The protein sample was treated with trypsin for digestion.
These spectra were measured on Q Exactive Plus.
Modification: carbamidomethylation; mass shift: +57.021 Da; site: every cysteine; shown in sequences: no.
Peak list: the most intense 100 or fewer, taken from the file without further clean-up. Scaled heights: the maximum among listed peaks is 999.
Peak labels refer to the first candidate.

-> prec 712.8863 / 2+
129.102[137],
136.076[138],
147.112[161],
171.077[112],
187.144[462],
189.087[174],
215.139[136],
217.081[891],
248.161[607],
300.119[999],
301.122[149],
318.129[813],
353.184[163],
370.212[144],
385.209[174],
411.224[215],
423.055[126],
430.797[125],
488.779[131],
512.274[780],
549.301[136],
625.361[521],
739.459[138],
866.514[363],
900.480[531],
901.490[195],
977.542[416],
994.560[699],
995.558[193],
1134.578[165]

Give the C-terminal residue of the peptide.
K (lysine).

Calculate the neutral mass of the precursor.
By the relation M = (m/z − 1.00728) × 2, M is 1423.758 Da.

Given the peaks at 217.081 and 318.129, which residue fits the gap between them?
Spacing 101.048 -> threonine (T), residue mass 101.048.

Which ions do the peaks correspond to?
129.102 y1-H2O | 136.076 imm. Y | 147.112 y1 | 187.144 TI-CO internal | 189.087 a2 | 215.139 TI internal | 217.081 b2 | 248.161 y2 | 300.119 b3-H2O | 301.122 b3-H2O isotope | 318.129 b3 | 370.212 IQQ internal | 411.224 y3 | 488.779 y8-H2O 2+ | 512.274 y4 | 625.361 y5 | 866.514 y7 | 977.542 y8-NH3 | 994.560 y8 | 995.558 y8 isotope

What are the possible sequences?
  TDTIQQLITYTK 99%